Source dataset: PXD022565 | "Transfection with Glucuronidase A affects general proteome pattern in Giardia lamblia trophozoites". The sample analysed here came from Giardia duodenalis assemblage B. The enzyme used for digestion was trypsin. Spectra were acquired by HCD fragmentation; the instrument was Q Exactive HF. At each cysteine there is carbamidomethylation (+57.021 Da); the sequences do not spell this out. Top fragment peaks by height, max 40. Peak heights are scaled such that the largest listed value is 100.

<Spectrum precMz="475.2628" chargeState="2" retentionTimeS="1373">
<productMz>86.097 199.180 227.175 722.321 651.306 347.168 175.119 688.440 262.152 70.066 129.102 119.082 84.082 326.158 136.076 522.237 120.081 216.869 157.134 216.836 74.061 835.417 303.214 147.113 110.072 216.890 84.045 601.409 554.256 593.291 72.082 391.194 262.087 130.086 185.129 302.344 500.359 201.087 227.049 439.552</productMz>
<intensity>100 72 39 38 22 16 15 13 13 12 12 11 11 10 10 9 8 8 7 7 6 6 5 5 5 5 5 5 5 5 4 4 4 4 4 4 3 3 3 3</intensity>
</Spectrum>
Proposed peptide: ILAPYESR isolated at M+1, 0.90; or TCSTIVLR, 0.10
Different peptides fit this precursor.
Modifications: none | Calculated mass: 947.5076 Da
What each peak is under the best match: 70.066 imm P | 84.045 imm E-H2O | 86.097 imm L/I | 136.076 imm Y | 157.134 LA-CO internal | 175.119 y1 | 185.129 LA internal | 199.180 a2 | 227.175 b2 | 262.152 y2 | 326.158 y5 2+ | 391.194 y3 | 554.256 y4 | 651.306 y5